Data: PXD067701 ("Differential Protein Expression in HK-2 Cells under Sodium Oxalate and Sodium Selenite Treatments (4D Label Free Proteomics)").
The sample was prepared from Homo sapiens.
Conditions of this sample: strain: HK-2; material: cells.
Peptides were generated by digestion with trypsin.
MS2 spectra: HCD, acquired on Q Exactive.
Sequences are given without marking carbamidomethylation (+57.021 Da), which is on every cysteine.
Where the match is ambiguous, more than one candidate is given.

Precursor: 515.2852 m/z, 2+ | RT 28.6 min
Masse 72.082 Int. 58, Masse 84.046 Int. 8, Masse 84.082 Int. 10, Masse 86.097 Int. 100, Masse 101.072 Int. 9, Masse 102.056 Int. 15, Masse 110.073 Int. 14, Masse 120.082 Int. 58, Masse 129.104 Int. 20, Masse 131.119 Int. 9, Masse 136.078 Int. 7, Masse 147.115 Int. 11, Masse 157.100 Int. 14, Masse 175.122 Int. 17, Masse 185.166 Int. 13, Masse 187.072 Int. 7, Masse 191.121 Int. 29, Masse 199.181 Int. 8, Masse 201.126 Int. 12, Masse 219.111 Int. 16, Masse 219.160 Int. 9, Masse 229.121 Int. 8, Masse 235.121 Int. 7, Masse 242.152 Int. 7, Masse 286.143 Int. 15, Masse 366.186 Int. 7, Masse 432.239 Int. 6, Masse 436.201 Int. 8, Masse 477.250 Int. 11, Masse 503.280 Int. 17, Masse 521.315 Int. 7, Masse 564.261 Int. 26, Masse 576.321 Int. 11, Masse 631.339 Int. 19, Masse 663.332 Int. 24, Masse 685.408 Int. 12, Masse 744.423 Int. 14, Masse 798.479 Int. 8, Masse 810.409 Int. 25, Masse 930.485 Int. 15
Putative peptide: VGELQAAWR
Posterior probability: 99%
Mods: none
Chemical formula: C46H72N14O13
Calculated mass: 1028.5403 Da
Precursor error: +15.1 ppm
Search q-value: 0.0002
From protein: Versican core protein (VCAN, P13611)
Location: 280-288
Measured neutral mass: 1028.556 Da
Cleavage: one end was not made by the enzyme
Peak identities:
- 175.122: y1
- 432.239: y3
- 503.280: y4
- 631.339: y5
- 744.423: y6
- 930.485: y8
- 157.100: b2
- 286.143: b3
- 129.104: a2
- 187.072: internal-GE
- 242.152: internal-LQ
- 72.082: imm V
- 84.046: imm E-H2O
- 86.097: imm L/I
- 101.072: imm Q
- 102.056: imm E